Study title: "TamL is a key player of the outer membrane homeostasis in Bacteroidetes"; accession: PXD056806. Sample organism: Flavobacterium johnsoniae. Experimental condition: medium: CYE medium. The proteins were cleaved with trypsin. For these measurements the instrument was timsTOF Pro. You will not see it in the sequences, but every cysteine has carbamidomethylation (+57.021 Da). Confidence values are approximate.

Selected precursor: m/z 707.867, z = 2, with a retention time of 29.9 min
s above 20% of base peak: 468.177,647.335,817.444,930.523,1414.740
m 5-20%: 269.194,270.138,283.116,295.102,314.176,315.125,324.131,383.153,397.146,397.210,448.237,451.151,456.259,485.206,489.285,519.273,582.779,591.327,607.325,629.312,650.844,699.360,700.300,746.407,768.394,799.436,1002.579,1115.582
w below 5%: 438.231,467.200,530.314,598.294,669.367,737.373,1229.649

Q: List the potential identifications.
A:
1. NAGGNAIAVQADVSK [99%]

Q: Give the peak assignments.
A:
448.237,y4
519.273,y5
647.335,y6
746.407,y7
817.444,y8
930.523,y9
1229.649,y13
650.844,y14++
485.206,b6
598.294,b7
768.394,b9
799.436,y8-H2O
397.146,b5-NH3
467.200,b6-H2O
468.177,b6-NH3
699.360,p-NH3++

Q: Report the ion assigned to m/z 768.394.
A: At m/z 768.394 the ion is b9, which denotes the first 9 residues (NAGGNAIAV), charge 1+.

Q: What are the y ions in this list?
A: y4, y5, y6, y7, y8, y9, y13 and y14.

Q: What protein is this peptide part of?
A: Short-chain dehydrogenase/reductase SDR (Fjoh_4444, A5FBG6), residues 53 to 67.